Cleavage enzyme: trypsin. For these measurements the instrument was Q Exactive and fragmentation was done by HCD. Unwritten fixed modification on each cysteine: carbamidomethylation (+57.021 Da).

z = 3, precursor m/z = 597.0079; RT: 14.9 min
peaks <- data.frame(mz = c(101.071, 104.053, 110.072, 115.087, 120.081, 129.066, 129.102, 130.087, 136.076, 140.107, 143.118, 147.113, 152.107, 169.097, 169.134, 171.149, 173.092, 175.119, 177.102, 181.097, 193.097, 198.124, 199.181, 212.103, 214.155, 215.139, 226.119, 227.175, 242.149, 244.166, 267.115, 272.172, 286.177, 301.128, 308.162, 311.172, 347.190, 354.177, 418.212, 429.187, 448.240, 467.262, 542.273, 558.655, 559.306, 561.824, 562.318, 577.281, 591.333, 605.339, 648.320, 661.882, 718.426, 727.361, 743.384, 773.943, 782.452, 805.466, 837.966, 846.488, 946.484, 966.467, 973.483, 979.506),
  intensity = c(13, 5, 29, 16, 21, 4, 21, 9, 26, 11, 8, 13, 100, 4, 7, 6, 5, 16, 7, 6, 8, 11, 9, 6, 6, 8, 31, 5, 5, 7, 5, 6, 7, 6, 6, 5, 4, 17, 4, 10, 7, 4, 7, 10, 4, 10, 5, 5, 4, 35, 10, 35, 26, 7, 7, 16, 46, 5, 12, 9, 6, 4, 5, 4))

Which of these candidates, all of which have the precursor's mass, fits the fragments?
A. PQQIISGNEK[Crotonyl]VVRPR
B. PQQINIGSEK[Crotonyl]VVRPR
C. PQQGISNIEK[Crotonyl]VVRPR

Option A.

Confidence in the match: probable, 90%
What each peak is: 101.07: Imm-Q, 175.12: y1, 198.12: a2, 226.12: b2, 272.17: y2, 354.18: b3, 467.26: b4, 561.82: y9++, 591.33: prec-NH3+++, 605.34: y10++, 661.88: y11++, 718.43: y12++, 773.94: y13-NH3++, 782.45: y13++, 837.97: y14-NH3++, 846.49: y14++